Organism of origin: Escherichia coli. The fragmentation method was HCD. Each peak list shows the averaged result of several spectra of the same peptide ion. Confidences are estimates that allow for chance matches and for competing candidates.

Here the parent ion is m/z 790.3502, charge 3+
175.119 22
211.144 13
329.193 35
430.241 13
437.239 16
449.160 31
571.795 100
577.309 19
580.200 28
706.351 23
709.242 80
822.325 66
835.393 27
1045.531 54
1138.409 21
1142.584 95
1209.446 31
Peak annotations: y1 (175.119) | y3 (329.193) | y4 (430.241) | y5 (577.309) | y6 (706.351) | y7 (835.393) | y9 (1045.531) | y10 (1142.584) | y10++ (571.795) | b4 (449.160) | b5 (580.200) | b6 (709.242) | b7 (822.325) | b10-H2O (1138.409) | b11-H2O (1209.446) | internal-PL (211.144) | internal-PPLE (437.239)
Candidates:
1. C[Pyro-carbamidomethyl]PHAMEIC[Carbamidomethyl]SSAPPLEEFTPGR: high
Explained intensity: 100%
Cleavages seen: 12 of 20
Protein match: Oligopeptide transport ATP-binding protein OppD (oppD, P76027)